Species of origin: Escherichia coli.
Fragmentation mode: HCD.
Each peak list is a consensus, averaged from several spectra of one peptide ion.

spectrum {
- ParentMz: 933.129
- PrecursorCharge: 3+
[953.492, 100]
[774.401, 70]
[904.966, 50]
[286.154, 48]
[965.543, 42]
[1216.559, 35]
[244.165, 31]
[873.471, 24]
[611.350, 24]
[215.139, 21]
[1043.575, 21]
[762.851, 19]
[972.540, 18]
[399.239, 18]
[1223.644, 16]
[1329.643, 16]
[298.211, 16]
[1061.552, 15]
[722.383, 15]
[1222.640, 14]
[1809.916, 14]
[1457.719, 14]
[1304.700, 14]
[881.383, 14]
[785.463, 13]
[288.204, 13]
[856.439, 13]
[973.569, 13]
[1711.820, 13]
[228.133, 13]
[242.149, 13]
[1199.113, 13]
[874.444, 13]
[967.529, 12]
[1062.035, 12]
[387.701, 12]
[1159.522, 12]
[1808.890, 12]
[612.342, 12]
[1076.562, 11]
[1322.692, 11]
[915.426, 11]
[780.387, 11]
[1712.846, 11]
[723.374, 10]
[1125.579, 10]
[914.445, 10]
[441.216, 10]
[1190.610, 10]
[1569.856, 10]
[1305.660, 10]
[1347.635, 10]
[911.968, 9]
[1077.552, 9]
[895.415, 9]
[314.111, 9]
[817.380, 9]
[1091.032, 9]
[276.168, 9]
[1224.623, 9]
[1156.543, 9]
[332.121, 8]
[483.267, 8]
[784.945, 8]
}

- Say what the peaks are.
  y3 +HER (441.216); y6 +PHV (774.401); y6^2 (387.701); y7 +V (873.471); y8 +V (972.540); y9 +A (1043.575); y11 +NF (1304.700); y14^2 +PFY (856.439); y15^2 +P (904.966); y16^2 +P (953.492); y19^2 +TSS (1091.032); b2 +TL (215.139); y2-18 (286.154); int. EW(+15.99)-18 (314.111); int. EW(+15.99) (332.121)

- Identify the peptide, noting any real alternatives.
  * TLEW(+15.99)ATSSPPPFYNFAVVPHVHER (confidence 0.99)

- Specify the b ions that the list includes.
  b2.

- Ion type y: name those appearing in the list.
  y3, y6, y7, y8, y9, y11, y14, y15, y16 and y19.